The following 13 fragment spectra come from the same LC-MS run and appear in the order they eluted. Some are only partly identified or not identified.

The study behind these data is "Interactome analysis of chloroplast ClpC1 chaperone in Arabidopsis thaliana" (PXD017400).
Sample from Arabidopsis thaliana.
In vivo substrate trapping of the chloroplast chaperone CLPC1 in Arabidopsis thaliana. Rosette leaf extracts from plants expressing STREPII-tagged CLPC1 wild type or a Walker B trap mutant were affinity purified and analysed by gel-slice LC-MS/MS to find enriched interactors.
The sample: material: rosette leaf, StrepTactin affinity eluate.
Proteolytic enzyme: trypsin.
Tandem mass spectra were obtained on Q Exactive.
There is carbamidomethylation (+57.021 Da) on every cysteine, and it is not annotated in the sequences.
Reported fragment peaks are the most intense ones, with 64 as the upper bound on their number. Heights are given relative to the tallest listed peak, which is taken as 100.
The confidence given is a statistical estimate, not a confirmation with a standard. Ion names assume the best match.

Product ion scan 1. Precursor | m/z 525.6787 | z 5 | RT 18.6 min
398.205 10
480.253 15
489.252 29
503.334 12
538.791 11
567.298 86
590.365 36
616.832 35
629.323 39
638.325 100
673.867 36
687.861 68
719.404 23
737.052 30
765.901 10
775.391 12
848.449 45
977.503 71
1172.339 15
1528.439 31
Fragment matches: 638.33 (b12-H2O++); 567.30 (y10++); 977.50 (y8); 687.86 (b13-H2O++); 848.45 (y7); 590.37 (y5); 616.83 (y11++); 737.05 (y20+++); 489.25 (y8++); 719.40 (y6); 480.25 (y8-H2O++); 503.33 (y4); 538.79 (y9++); 765.90 (b15-H2O++); 398.21 (b4-H2O)
Best candidate: ESAKPPQQRPSSVVGVEEESSIRK (confidence 0.90)
PTMs: none; Molecular formula: C110H186N34O40; Protein match: DEAD-box ATP-dependent RNA helicase 39 (RH39, Q56X76)

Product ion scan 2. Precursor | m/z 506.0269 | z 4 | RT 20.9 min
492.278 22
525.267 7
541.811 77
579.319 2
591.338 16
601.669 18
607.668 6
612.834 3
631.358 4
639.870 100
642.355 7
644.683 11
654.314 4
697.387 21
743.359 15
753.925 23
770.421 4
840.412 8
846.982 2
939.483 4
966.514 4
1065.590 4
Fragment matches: no assignments
Best candidate: no confident match

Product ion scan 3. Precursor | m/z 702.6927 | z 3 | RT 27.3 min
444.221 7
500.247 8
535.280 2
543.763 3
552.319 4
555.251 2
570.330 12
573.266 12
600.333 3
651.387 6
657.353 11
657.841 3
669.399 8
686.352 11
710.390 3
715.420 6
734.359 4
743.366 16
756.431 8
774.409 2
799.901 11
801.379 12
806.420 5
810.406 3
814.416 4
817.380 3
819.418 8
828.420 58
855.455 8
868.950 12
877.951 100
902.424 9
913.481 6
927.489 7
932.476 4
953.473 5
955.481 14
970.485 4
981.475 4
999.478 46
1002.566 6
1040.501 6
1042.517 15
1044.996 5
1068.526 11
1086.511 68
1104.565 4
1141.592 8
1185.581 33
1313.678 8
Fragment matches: no assignments
Best candidate: no reliable match

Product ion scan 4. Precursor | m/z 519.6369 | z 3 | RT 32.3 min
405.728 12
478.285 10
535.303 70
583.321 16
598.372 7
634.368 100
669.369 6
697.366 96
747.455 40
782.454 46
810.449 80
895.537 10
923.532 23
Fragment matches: 634.37 (y6); 697.37 (b6); 810.45 (b7); 535.30 (y5); 782.45 (a7); 747.46 (y7); 923.53 (b8); 583.32 (b5); 405.73 (b7++); 895.54 (a8); 669.37 (a6)
Best candidate: TRVPENIIVGFVGR (confidence 0.90)
PTMs: none; Molecular formula: C70H117N21O19

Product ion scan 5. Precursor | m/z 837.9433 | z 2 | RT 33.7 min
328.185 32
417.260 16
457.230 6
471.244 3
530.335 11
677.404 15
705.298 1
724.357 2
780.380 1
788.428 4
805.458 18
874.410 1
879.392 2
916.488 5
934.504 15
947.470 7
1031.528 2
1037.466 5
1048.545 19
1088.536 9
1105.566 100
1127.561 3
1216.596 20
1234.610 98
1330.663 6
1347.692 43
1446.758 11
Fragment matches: no assignments
Best candidate: no peptide assigned

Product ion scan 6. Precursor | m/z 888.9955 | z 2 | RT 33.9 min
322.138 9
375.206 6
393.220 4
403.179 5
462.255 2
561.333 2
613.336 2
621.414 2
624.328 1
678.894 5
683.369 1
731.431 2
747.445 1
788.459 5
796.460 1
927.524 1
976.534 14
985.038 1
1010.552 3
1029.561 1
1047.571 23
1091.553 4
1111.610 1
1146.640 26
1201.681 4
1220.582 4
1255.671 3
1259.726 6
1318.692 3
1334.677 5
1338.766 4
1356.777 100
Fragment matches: 1356.78 (y14); 1146.64 (y12); 1047.57 (y11); 976.53 (y10); 322.14 (b3); 1259.73 (y13); 788.46 (y8); 678.89 (y14++); 1338.77 (y14-H2O); 462.26 (y4); 613.34 (b6-H2O); 731.43 (y7); 1029.56 (y11-H2O)
Best candidate: YGTVPIVASTGGLVDTVK (confidence 0.99)
PTMs: none; Molecular formula: C80H133N19O26

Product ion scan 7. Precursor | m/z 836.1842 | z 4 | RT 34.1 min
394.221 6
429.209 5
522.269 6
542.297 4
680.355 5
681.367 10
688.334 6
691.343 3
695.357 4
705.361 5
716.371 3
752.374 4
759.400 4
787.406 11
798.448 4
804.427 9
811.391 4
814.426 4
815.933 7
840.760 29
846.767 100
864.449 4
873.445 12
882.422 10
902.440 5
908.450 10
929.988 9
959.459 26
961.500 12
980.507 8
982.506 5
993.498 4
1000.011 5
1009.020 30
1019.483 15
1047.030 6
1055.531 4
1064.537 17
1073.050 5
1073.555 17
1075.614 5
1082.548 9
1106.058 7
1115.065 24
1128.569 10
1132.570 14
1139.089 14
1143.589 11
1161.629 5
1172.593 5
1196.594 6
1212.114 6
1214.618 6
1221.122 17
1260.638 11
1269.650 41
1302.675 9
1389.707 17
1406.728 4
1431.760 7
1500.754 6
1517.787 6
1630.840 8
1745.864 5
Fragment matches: 846.77 (y23+++); 1269.65 (y23++); 1009.02 (y18++); 1221.12 (y22++); 1064.54 (y19-NH3++); 1389.71 (y12); 1019.48 (y8); 1132.57 (y9); 873.45 (y15++); 1260.64 (y23-H2O++); 787.41 (b8-NH3); 882.42 (y7); 1128.57 (y20-NH3++); 804.43 (b8); 1302.68 (y11); 929.99 (y16++); 1630.84 (y14); 980.51 (y17++); 815.93 (y14++); 1517.79 (y13); 688.33 (b7-NH3); 1212.11 (y22-H2O++); 1500.75 (y13-NH3); 522.27 (int. PPAQQ); 429.21 (b5); 705.36 (b7); 1745.86 (y15); 1172.59 (y21++); 1000.01 (y18-H2O++); 1073.05 (y19++); 814.43 (y22+++); 811.39 (y6); 864.45 (y15-H2O++); 695.36 (y12++); 542.30 (b6)
Best candidate: TAANAIYVPPAQQGTIDLQSGILHAEEKDYK (confidence 0.99)
PTMs: none; Molecular formula: C148H233N39O49
Probable co-eluting peptide: RVQLAETYLSQAALGDANADAIGR, 3+, precursor 835.10. Ions: 716.37 (y7); 798.45 (b7); 902.44 (y9); 959.46 (y10); 1161.63 (b10); 1214.62 (y13); 1431.76 (b13)

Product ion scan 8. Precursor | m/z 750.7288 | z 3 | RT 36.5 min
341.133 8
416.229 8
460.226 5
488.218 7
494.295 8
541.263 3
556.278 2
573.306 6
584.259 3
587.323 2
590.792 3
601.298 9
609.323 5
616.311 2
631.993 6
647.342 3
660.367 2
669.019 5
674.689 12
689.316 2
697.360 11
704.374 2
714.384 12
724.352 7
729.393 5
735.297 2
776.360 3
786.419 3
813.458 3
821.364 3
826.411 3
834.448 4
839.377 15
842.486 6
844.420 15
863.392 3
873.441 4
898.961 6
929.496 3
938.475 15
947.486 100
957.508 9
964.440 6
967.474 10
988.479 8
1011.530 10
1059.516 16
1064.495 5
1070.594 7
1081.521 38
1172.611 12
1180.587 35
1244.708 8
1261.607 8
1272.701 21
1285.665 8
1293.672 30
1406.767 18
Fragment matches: 947.49 (y16++); 1081.52 (y9); 1180.59 (y10); 1293.67 (y11); 1406.77 (y12); 844.42 (b7); 839.38 (y7); 938.48 (y16-H2O++); 714.38 (int. PENFLL); 674.69 (y17+++); 697.36 (b6); 1011.53 (y17++); 967.47 (y8); 957.51 (b8); 601.30 (int. PENFL); 494.30 (y4); 1070.59 (b9); 488.22 (int. PENF); 724.35 (y6); 898.96 (y15++); 631.99 (y16+++); 1064.50 (y9-NH3); 609.32 (y5); 834.45 (y14++); 590.79 (y10++); 826.41 (b7-H2O); 541.26 (y9++); 821.36 (y7-H2O); 647.34 (y11++)
Best candidate: DLKPENFLLVNKDDDFSLK (confidence 0.99)
PTMs: none; Molecular formula: C102H160N24O33

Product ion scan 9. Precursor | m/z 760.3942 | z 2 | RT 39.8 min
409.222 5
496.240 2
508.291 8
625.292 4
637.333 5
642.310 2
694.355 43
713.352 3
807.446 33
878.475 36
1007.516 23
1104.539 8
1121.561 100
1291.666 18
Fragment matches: 1121.56 (y10); 694.36 (y6); 878.48 (y8); 807.45 (y7); 1007.52 (y9); 1291.67 (y12); 508.29 (y4); 1104.54 (y10-NH3); 409.22 (y3); 637.33 (y5); 625.29 (b6-NH3); 713.35 (b7); 642.31 (b6); 496.24 (b5-NH3)
Best candidate: DLGINEALGEVSFR (confidence 0.99)
PTMs: none; Molecular formula: C66H106N18O23; Protein match: Fe-S cluster assembly factor HCF101, chloroplastic (HCF101, Q6STH5)

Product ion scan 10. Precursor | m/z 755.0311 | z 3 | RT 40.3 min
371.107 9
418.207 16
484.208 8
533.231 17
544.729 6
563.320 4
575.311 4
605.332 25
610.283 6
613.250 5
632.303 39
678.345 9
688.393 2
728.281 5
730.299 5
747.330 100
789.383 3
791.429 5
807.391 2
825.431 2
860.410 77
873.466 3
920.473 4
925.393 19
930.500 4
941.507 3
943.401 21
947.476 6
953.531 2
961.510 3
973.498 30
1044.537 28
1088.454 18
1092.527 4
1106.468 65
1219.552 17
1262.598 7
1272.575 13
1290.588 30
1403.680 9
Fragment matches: 747.33 (y6); 860.41 (y7); 1106.47 (b10); 632.30 (y5); 1290.59 (b12); 973.50 (y8); 1044.54 (y9); 943.40 (b9); 925.39 (b9-H2O); 1088.45 (b10-H2O); 533.23 (y4); 1219.55 (b11); 418.21 (y3); 1272.58 (b12-H2O); 1403.68 (b13); 484.21 (b5); 1262.60 (a12); 610.28 (b11++); 544.73 (b10-H2O++); 613.25 (b6); 730.30 (y6-NH3); 728.28 (b7); 807.39 (b15-H2O++)
Best candidate: (-17.03)-QSGDLEDKSYLALIDVDENR (confidence 0.99)
PTMs: cyclisation to pyroglutamate on the N-terminus; Molecular formula: C96H151N25O38

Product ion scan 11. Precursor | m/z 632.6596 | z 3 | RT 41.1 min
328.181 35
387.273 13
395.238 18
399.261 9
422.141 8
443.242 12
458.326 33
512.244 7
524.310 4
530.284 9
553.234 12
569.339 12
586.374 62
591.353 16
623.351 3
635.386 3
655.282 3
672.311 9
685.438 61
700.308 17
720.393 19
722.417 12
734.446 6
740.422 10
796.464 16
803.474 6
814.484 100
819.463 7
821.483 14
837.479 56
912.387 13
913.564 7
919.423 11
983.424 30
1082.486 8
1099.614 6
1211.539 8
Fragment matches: 814.48 (y7); 586.37 (y5); 685.44 (y6); 983.42 (b8); 700.31 (b5); 796.46 (y7-H2O); 912.39 (b7); 387.27 (y3); 569.34 (y5-NH3); 553.23 (b4); 919.42 (b8-CH4SO); 672.31 (a5); 1082.49 (b9); 1211.54 (b10); 913.56 (y8); 1099.61 (y10)
Best candidate: IEYM(+15.99)FPDAVEVQALVR (confidence 0.99)
PTMs: oxidation on M4; Molecular formula: C86H134N20O26S
Probable co-eluting peptide: LVDVPPLSPVEV, 2+, precursor 632.37. Ions: 524.31 (b5); 530.28 (y5); 734.45 (b7); 740.42 (y7); 821.48 (b8); 837.48 (y8)

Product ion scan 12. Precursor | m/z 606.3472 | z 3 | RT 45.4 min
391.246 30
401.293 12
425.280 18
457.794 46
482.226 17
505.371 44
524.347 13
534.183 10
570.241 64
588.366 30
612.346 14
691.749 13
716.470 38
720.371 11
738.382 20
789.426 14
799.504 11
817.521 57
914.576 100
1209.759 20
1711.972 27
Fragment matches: 914.58 (y8); 817.52 (y7); 457.79 (y8++); 716.47 (y6); 738.38 (b7-H2O); 425.28 (int. PTIL); 482.23 (b4-NH3); 612.35 (b5); 524.35 (int. PTILV); 799.50 (y7-H2O)
Best candidate: QELQLGSFPTILVFPK (confidence 0.90)
PTMs: none; Molecular formula: C87H137N19O23

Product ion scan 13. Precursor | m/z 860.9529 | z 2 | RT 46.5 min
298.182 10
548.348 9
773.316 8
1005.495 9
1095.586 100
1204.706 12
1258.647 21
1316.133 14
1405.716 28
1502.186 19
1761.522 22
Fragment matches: 1095.59 (y9); 1405.72 (y11); 1258.65 (y10); 548.35 (y4)
Best candidate: TTIFYPFSTDFILR (confidence 0.90)
PTMs: none; Molecular formula: C84H121N17O22